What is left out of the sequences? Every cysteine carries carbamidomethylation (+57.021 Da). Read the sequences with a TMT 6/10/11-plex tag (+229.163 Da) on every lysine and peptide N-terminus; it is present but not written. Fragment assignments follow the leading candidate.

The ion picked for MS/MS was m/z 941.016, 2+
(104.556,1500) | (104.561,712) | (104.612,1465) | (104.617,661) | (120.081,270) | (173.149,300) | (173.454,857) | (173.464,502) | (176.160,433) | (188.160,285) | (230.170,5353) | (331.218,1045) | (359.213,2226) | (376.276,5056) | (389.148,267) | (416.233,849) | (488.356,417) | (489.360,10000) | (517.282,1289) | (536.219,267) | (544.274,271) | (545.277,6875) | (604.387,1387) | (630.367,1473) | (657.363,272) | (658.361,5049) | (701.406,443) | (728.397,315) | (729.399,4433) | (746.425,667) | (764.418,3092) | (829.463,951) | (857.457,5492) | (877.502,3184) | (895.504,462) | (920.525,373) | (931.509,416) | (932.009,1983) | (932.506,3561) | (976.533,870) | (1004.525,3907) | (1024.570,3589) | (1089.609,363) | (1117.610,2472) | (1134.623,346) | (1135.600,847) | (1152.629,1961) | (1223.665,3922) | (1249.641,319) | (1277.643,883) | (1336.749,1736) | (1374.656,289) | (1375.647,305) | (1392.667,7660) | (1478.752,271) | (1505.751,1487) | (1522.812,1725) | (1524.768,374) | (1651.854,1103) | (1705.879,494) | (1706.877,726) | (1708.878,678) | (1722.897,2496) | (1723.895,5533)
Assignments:
- Imm-F, 120.081
- tag ion, 230.170
- a1, 331.218
- b1, 359.213
- y1, 376.276
- internal LCD, 389.148
- b2, 416.233
- y2, 489.360
- a3, 517.282
- internal FLCD, 536.219
- b3, 545.277
- y3, 604.387
- a4, 630.367
- b4, 658.361
- a5, 701.406
- b5, 729.399
- y4, 764.418
- a6, 829.463
- b6, 857.457
- y5, 877.502
- precursor-H2O 2+, 932.009
- precursor-NH3 2+, 932.506
- a7, 976.533
- b7, 1004.525
- y6, 1024.570
- a8, 1089.609
- b8, 1117.610
- y7-H2O, 1134.623
- y7-NH3, 1135.600
- y7, 1152.629
- y8, 1223.665
- a9, 1249.641
- b9, 1277.643
- y9, 1336.749
- b10-H2O, 1374.656
- b10-NH3, 1375.647
- b10, 1392.667
- b11, 1505.751
- y11, 1522.812
Shortlist: {"EGEIAQFLCDIK": "almost certain"}
Chemical formula: C78[13C]8H139N17[15N]2O25S
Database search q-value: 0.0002
Protein's organism: Homo sapiens
Order not shown by the fragments: none

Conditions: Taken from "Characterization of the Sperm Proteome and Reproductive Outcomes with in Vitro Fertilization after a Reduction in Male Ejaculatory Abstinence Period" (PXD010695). This sample is of Homo sapiens origin. Experimental condition: material: sperm from semen; clinical group: normal. Proteolysis was carried out with trypsin. MS2 spectra: HCD, acquired on Orbitrap Fusion.